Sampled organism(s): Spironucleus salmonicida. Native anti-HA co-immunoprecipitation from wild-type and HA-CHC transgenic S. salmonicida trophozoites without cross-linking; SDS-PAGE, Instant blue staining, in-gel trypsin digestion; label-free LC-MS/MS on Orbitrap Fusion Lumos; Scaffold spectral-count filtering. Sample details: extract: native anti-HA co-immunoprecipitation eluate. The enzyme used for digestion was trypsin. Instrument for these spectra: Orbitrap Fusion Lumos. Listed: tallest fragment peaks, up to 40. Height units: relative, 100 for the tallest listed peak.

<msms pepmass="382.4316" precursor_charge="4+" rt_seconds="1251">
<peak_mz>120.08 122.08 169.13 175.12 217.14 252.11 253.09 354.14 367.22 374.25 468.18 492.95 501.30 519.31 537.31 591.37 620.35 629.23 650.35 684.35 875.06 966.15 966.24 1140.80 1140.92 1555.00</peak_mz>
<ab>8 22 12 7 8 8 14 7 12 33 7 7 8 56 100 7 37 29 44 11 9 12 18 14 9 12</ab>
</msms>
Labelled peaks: {"120.08": "imm(F)", "175.12": "y(1)", "354.14": "b(3)", "374.25": "y(3)", "468.18": "b(4)", "537.31": "y(4)", "620.35": "y(5)-CH4SO", "684.35": "y(5)"}
Candidate: TDHNFDLM[Oxidation]YAKR, firm
Elemental formula: C66H99N19O21S; Monoisotopic mass: 1525.6984 Da; Matched intensity: 41%; Backbone bonds with an ion: 6 of 11; Order not fixed by the main ion series: T1-H3, F5-L7, A10-K11